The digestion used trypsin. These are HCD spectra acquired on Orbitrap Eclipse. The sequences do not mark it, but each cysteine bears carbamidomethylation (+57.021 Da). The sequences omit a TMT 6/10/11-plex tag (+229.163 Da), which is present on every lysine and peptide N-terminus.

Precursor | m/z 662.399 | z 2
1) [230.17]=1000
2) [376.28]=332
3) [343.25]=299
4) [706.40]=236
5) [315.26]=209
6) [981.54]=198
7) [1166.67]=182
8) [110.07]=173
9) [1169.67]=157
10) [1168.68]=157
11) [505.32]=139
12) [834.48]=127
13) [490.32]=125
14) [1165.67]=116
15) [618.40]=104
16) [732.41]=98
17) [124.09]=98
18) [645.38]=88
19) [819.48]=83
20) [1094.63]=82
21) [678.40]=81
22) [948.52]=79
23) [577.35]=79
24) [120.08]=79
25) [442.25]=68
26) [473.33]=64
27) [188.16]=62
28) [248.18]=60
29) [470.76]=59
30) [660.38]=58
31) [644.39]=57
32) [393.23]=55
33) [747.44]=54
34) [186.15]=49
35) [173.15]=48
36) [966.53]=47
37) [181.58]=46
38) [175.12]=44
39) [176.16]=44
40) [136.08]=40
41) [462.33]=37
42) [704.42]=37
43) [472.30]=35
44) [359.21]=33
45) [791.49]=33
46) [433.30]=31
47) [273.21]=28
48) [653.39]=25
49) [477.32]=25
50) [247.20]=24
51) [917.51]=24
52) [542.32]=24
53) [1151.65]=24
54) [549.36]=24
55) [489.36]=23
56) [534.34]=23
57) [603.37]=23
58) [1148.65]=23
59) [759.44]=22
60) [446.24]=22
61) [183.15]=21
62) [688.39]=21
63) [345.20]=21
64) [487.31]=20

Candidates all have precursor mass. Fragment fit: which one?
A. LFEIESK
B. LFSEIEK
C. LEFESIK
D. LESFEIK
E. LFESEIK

B (LFSEIEK).

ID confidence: firm, 99%
Explained peaks:
120.08 → immonium F
230.17 → tag ion
315.26 → a1
343.25 → b1
376.28 → y1
462.33 → a2
487.31 → y2-H2O
490.32 → b2
505.32 → y2
549.36 → a3
577.35 → b3
618.40 → y3
653.39 → precursor-H2O^2+
678.40 → a4
688.39 → b4-H2O
706.40 → b4
747.44 → y4
791.49 → a5
819.48 → b5
834.48 → y5
948.52 → b6
981.54 → y6